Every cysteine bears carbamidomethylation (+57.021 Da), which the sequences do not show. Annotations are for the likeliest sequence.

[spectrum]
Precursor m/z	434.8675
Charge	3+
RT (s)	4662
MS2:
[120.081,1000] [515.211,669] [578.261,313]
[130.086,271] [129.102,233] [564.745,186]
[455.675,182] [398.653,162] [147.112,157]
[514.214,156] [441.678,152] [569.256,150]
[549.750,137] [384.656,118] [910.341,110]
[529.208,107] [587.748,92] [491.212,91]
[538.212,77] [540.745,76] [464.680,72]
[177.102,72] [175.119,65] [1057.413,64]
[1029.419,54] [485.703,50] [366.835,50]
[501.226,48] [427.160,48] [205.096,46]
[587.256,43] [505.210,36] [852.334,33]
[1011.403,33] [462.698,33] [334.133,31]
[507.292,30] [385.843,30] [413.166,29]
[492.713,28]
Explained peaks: 147.112 is y1 +K, 507.292 is y5, 501.226 is y9 2+, 549.750 is y10 2+ +P, 366.835 is y10 3+, 578.261 is y11 2+ +G, 385.843 is y11 3+, 205.096 is b2 +FG, 910.341 is b9, 1057.413 is b10 +F, 129.102 is y1-H2O, 130.086 is y1-NH3, 492.713 is y9-NH3 2+, 540.745 is y10-H2O 2+, 569.256 is y11-H2O 2+, 177.102 is a2, 1029.419 is a10, 120.081 is immonium F
Peptide matches: {"FGPMVPEGGFVK + a calcium ion in place of two protons (+37.947 Da) (site open)": "fairly confident"}
Observed mass: 1301.581 Da

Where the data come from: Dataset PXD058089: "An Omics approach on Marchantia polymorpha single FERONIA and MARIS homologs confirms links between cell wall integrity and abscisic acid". This sample is of Marchantia polymorpha origin. Sample details: run type: fraction series; material: thallus with rhizoids; pooled conditions: Tak-1, Tak-2, Mpfer-1, Mpmri-1; extract: strong cation exchange fractionation; fraction: SCX fraction 8. Proteins were cut into peptides with trypsin. Acquisition details: instrument Q Exactive Plus, fragmentation HCD.